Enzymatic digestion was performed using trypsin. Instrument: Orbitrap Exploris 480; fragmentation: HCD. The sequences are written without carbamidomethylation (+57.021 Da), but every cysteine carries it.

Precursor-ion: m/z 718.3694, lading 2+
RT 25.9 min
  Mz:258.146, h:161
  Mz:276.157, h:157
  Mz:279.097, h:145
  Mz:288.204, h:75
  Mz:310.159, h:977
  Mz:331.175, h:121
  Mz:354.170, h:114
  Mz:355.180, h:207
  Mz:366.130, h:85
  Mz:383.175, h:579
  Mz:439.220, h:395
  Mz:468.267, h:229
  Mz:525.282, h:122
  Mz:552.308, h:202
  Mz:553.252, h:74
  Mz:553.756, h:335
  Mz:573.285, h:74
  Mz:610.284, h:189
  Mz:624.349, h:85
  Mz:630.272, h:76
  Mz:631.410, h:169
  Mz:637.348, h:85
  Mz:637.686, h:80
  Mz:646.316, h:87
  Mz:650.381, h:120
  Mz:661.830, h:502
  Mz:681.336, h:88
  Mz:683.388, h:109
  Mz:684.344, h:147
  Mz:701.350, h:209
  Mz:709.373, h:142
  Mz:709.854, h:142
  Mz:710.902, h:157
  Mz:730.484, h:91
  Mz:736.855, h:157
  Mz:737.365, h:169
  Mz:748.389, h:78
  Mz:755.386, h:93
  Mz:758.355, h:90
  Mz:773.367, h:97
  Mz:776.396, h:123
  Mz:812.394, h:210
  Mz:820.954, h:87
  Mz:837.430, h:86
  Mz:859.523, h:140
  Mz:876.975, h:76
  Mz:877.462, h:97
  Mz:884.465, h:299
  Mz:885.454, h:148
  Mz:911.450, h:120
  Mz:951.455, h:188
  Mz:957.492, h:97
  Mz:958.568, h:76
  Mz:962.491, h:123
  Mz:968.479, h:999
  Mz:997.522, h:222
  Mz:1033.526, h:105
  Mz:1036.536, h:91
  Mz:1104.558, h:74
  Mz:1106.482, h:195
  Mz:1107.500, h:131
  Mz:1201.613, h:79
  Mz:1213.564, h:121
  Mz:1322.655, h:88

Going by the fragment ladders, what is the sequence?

With m/z 718.3694 and charge 2+, the precursor has a neutral mass of 1434.724 Da.

Starting from water plus a proton (19.018), the y series reads from the C-terminus:
y2 276.157: +257.139 = a gap that fits E + K, or R + T (order open)
y3 439.220: +163.063 = Y
y4 552.308: +113.088 = L/I
y5 681.336: +129.028 = E
y6 812.394: +131.058 = M
y7 911.450: +99.056 = V
y8 968.479: +57.029 = G
y9 1322.655: +354.176 = K(+226.08)
Difference between MH+ and the last y ion: 113.08 = L/I

b ions in order from the N-terminus, measured from a proton (1.007):
b ion 468.267: +467.260 = a gap that this step does not resolve
b ion 525.282: +57.015 = G
b ion 624.349: +99.067 = V
b ion 755.386: +131.037 = M
b ion 997.522: +242.136 = a gap that fits E + L/I, or K + N (order open)
End of the b ladder to MH+ - H2O: 420.20 = a gap that this step does not resolve

So far the sequence reads LK[Biotin]GVMELY{257.139}, with masses in place of the unread parts. L = Leu or Ile.

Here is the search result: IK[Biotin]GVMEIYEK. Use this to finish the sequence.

EK accounts for the 257.139 gap (calc. 257.138).
Total: 1434.725 Da calculated, 1434.724 Da from the precursor.

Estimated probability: 90%
Fragment annotation: 258.146: y2-18, 276.157: y2, 439.220: y3, 468.267: b2, 525.282: b3, 552.308: y4, 624.349: b4, 661.830: y9^2, 681.336: y5, 709.373: parent-18^2, 709.854: parent-17^2, 755.386: b5, 812.394: y6, 911.450: y7, 951.455: y8-17, 968.479: y8, 997.522: b7, 1322.655: y9